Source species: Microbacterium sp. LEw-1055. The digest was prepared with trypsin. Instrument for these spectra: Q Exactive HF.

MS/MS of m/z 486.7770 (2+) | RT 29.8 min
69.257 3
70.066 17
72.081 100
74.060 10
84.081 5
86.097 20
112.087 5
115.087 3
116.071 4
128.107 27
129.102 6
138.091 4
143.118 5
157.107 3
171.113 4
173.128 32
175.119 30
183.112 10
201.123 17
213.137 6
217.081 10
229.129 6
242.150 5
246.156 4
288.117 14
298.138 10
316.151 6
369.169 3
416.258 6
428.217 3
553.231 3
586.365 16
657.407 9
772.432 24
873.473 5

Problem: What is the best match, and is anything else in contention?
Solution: VTDAVAAVAR, 0.99

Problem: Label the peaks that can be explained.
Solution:
72.081,V immonium
173.128,a2+
175.119,y1+
772.432,y8+
201.123,b2+
586.365,y6+
288.117,int TDA
74.060,T immonium
298.138,b3-H2O+
217.081,int TD
183.112,b2-H2O+
657.407,y7+
229.129,y2-NH3+
316.151,b3+
416.258,y4+
242.150,int AVA
143.118,int AV-CO
873.473,y9+
112.087,R-NH3 immonium
171.113,int AV
246.156,y2+
157.107,y1-H2O+

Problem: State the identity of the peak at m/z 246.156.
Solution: The peak at m/z 246.156 is assigned to y2+, which represents the last 2 residues (AR), charge 1+.

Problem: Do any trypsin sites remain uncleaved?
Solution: None were missed.

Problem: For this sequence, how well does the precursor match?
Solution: Expected m/z 486.7773; deviation -0.6 ppm.

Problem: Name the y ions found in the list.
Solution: y1, y2, y4, y6, y7, y8 and y9.